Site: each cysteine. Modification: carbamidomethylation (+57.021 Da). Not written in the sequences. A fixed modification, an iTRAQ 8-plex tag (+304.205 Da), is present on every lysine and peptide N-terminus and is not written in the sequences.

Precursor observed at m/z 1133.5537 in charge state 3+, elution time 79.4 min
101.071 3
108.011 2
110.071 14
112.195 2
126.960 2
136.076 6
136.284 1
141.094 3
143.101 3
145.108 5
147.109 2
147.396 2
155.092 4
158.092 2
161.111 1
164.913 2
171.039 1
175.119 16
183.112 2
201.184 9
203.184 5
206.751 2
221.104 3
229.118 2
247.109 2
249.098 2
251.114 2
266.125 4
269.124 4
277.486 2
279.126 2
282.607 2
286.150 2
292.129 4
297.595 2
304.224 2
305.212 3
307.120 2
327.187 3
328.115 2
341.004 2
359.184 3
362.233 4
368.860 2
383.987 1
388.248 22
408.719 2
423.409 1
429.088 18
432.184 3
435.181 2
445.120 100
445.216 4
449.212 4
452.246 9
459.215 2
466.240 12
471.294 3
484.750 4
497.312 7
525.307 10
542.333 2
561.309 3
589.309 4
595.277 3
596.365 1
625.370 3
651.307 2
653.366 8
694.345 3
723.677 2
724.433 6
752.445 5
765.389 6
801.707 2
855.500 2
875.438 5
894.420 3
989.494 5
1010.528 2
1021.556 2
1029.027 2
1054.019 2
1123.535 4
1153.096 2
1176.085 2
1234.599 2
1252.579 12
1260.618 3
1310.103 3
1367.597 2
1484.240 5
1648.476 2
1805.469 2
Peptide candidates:
1) M(+15.99)HQVM(+15.99)SIEEVERILDETQEAVEYQR - 99%
Molecular formula: C136[13C]7H232N39[15N]O51S2
Error: -1.3 ppm
Share of listed intensity explained: 32%
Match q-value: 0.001
From protein: Charged multivesicular body protein 6 (Chmp6, A0A8I6AQ75)
Protein positions: 114-138
Residues whose order the peaks leave open: M5-E8, V10-E11, R12-L14, T17-Q18, Y23-Q24
Peak identities: 175.119 y1, 466.240 y3, 595.277 y4, 694.345 y5, 765.389 y6, 894.420 y7, 1123.535 y9, 1252.579 y10, 1367.597 y11, 875.438 y14^2, 989.494 y16^2, 1054.019 y17^2, 452.246 b1, 589.309 b2, 359.184 b3^2, 408.719 b4^2, 158.092 y1-NH3, 286.150 y2-NH3, 449.212 y3-NH3, 525.307 b2-CH4SO, 653.366 b3-CH4SO, 561.309 a2, 101.071 imm Q, 110.071 imm H, 136.076 imm Y, 305.212 whole tag

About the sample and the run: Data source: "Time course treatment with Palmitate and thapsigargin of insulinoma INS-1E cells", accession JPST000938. This sample is of Rattus rattus origin. Proteolysis was carried out with trypsin. Measured on LTQ Orbitrap Velos (HCD).